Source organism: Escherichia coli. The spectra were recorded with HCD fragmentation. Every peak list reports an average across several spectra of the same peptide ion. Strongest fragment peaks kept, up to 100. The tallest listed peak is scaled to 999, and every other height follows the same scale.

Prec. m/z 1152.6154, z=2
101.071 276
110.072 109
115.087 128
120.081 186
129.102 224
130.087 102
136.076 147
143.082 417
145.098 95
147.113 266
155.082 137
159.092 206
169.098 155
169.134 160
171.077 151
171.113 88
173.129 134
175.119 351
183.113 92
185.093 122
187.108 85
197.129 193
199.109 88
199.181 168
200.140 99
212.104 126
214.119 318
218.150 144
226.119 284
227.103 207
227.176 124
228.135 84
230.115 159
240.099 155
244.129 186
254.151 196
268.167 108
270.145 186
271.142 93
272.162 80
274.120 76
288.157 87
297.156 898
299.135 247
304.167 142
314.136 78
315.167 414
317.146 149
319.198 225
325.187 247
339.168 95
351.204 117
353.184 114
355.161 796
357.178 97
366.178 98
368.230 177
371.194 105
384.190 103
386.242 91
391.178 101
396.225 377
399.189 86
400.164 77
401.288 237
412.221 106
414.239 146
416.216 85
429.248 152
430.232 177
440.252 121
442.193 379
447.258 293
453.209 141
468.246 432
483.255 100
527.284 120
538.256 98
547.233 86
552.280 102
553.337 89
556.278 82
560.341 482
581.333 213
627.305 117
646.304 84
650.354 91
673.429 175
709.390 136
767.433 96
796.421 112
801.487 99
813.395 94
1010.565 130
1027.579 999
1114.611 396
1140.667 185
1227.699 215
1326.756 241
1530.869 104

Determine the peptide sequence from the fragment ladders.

Precursor record: m/z 1152.6154 | charge 2+ | neutral mass 2303.216 Da.

The y-ion series, read from the C-terminus, with a start of 19.018 (water plus a proton):
y1 147.113: +128.095 = K
y2 218.150: +71.037 = A
y3 319.198: +101.048 = T
y4 447.258: +128.060 = Q
y5 560.341: +113.083 = L/I
y6 673.429: +113.088 = L/I
y7 801.487: +128.058 = Q
y9 1027.579: +226.092 = a gap that fits E + P (order open)
y10 1114.611: +87.032 = S
y11 1227.699: +113.088 = L/I
y12 1326.756: +99.057 = V
Gap between the last y ion and the whole peptide (MH+): 977.47 = a gap that this step does not resolve

b series, N-terminal end first, starting from the mass of a proton (1.007):
b2 143.082: +142.075 = perhaps A + A
b3 214.119: +71.037 = A
b4 315.167: +101.048 = T
b5 414.239: +99.072 = V

The complement of y 1326.756 lies 564.24 from b 414.239: a gap that this step does not resolve

From these steps alone: [142.075 Da]ATV[564.24 Da]VLS[226.092 Da]QLLQTAK. I and L are not distinguished.

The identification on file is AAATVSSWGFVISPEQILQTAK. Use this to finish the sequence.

- AA: calculated 142.074, observed 142.075
- SSWGF: calculated 564.233, observed 564.24
- PE: calculated 226.095, observed 226.092
Whole peptide: calculated 2303.216 Da, measured 2303.216.

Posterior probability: 99%
Assignments: 147.113 is y1, 218.150 is y2, 319.198 is y3, 447.258 is y4, 560.341 is y5, 673.429 is y6, 801.487 is y7, 1027.579 is y9, 1114.611 is y10, 1227.699 is y11, 1326.756 is y12, 1530.869 is y14, 143.082 is b2, 214.119 is b3, 315.167 is b4, 414.239 is b5, 129.102 is y1-H2O, 130.087 is y1-NH3, 200.140 is y2-H2O, 429.248 is y4-H2O, 430.232 is y4-NH3, 297.156 is b4-H2O, 396.225 is b5-H2O, 483.255 is b6-H2O, 813.395 is b9-H2O, 115.087 is a2, 386.242 is a5, 169.098 is internal-VS-H2O, 185.093 is internal-SP, 187.108 is internal-VS, 199.109 is internal-PE-CO, 199.181 is internal-IL-CO, 212.104 is internal-QT-H2O, 226.119 is internal-AAT-H2O, 227.103 is internal-PE, 227.176 is internal-IL, 230.115 is internal-QT, 244.129 is internal-AAT, 254.151 is internal-ATV-H2O, 270.145 is internal-TVS-H2O, 272.162 is internal-ATV, 274.120 is internal-SW, 288.157 is internal-TVS, 304.167 is internal-GFV, 314.136 is internal-SPE, 353.184 is internal-EQI-H2O, 355.161 is internal-PEQ, 371.194 is internal-EQI, 391.178 is internal-WGF, 442.193 is internal-SPEQ, 468.246 is internal-PEQI, 581.333 is internal-PEQIL, 709.390 is internal-PEQILQ, 101.071 is immonium Q, 120.081 is immonium F, 159.092 is immonium W